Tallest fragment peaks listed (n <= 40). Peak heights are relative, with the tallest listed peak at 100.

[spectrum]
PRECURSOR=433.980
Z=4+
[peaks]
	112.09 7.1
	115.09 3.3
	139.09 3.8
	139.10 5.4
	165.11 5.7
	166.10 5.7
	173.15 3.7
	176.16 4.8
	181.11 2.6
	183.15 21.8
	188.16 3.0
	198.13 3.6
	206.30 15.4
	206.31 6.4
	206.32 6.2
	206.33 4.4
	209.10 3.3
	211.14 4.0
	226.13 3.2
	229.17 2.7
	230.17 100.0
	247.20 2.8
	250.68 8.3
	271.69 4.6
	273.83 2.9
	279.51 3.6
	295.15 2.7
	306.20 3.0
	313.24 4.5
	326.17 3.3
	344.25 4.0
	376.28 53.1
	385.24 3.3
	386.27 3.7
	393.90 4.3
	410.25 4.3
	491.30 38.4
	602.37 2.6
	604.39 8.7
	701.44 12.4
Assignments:
y1 376.28
y2 491.30
y3 604.39
y4 701.44
b1 386.27
b2^2 271.69
b3-H3PO4^2 306.20
internal PLD 326.17
imm R-NH3 112.09
whole tag 230.17
Proposed sequence: [+229.1629]-RRS[+79.9663]RS[+79.9663]PLDK[+229.1629] (confident, 99%)
Elemental formula: C61[13C]8H125N21[15N]2O24P2; Calculated monoisotopic mass: 1731.8952 Da; Explained intensity: 61%; Bond coverage: 6 of 8; Neutral mass: 1731.891 Da; Order not fixed by the main ion series: S3-S5

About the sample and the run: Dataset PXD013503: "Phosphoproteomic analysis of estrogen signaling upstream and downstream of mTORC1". Sampled organism(s): Homo sapiens. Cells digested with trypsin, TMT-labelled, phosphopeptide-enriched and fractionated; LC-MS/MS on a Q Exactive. Sample conditions: strain: MCF-7; material: cells; mixed conditions: estrogen; estrogen plus rapamycin. Source instrument: Q Exactive.